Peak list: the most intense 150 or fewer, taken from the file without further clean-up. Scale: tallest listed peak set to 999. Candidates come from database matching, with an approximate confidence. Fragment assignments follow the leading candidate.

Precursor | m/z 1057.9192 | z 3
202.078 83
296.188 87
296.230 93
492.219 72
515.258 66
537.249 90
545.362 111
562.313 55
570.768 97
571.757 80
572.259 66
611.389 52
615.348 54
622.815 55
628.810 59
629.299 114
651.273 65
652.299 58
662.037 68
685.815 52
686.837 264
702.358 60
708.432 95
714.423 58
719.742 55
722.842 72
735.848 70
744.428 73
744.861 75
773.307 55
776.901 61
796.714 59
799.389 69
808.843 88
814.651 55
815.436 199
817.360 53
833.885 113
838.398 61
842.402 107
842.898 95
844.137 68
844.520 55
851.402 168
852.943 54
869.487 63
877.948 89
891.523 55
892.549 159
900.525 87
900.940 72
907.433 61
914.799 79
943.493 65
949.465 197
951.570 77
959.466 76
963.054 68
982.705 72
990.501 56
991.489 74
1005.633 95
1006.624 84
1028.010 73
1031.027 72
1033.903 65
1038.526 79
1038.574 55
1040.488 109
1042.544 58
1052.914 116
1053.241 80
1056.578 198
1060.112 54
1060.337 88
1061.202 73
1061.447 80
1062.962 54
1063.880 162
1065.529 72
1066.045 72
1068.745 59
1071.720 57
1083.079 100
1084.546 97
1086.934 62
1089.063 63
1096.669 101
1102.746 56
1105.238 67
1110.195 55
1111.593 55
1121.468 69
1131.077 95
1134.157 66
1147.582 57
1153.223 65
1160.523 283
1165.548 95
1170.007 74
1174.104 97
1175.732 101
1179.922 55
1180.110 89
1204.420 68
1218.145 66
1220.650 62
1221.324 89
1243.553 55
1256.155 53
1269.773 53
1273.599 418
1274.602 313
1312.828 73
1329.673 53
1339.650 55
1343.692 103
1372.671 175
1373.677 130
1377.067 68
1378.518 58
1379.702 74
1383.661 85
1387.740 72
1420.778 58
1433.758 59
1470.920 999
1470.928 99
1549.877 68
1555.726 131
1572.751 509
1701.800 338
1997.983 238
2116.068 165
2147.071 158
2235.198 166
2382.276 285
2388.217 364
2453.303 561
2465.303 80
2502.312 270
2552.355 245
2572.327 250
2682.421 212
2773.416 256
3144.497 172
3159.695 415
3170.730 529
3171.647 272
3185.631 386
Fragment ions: 1273.60 b11+; 1701.80 b15+; 1274.60 b11+ M+1; 1160.52 b10+; 686.84 b12++; 949.47 b17++; 1372.67 b12+; 851.40 b15++; 892.55 y8+; 1555.73 b14-H2O+; 1373.68 b12+ M+1; 629.30 b5+; 545.36 y5+; 842.40 b15-H2O++; 1175.73 y11+; 1470.93 y14+; 708.43 y6+; 842.90 b15-H2O++ M+1; 1005.63 y9+; 537.25 b9++; 900.53 y17++; 1006.62 y19++; 571.76 b10-H2O++; 515.26 b4+; 572.26 b10-H2O++ M+1; 990.50 b18-NH3++; 891.52 y17-H2O++
Suggested sequence: TYLHNDIESSLVNSQPVVGLLALYTLALK
Conf.: 0.90
Calculated monoisotopic mass: 3170.7227 Da
Matched intensity: 22%
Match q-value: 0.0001
Protein match: Transcobalamin II (LOC115200189, A0A673ZT53)
Location: 76-104
Residues whose order the peaks leave open: T1-H4, D6-S9, N13-Q15, P16-V17, G19-L20, A22-L23, T25-K29

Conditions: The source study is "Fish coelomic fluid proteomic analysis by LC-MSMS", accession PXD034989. The digest was prepared with trypsin. The mass spectrometer used for acquisition was timsTOF Pro.